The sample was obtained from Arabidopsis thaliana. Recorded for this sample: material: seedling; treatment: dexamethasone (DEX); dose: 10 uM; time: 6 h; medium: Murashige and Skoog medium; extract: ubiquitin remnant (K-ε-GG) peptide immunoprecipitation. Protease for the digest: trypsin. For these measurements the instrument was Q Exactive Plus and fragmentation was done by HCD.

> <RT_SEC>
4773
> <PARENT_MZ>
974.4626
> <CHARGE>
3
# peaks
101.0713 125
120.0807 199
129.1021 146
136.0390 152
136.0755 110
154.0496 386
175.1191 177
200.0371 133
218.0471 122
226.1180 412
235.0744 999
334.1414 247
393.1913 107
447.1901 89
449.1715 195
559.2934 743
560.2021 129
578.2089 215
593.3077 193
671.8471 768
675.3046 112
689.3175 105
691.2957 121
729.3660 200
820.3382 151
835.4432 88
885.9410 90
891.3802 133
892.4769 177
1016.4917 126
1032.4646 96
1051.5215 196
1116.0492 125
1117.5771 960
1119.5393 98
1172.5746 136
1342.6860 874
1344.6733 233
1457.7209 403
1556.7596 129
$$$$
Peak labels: 175.1191 y1 +R; 393.1913 y3 +SM; 593.3077 y5 +SL; 835.4432 y6 +K(+114.04); 892.4769 y7 +G; 1117.5771 y9 +PQ; 559.2934 y9^2; 1342.6860 y11 +PQ; 671.8471 y11^2; 1457.7209 y12 +D; 729.3660 y12^2; 885.9410 y15^2 +DVV; 1051.5215 y18^2 +AM(+15.99)L; 1116.0492 y19^2 +E; 1172.5746 y20^2 +L; 235.0744 b2 +SM(+15.99); 334.1414 b3 +V; 449.1715 b4 +D; 578.2089 b5 +E; 691.2957 b6 +L; 820.3382 b7 +E; 891.3802 b8 +A; 560.2021 b5-18; 226.1180 int. PQ; 447.1901 int. AM(+15.99)LD; 101.0713 imm Q
Shortlist: {"SM(+15.99)VDELEAM(+15.99)LDVVDPQPQGK(+114.04)SLSMR": 0.99}
Modified residues: oxidation on M2, oxidation on M9 and a diglycine remnant of ubiquitin on K20 | Calculated monoisotopic mass: 2920.3616 Da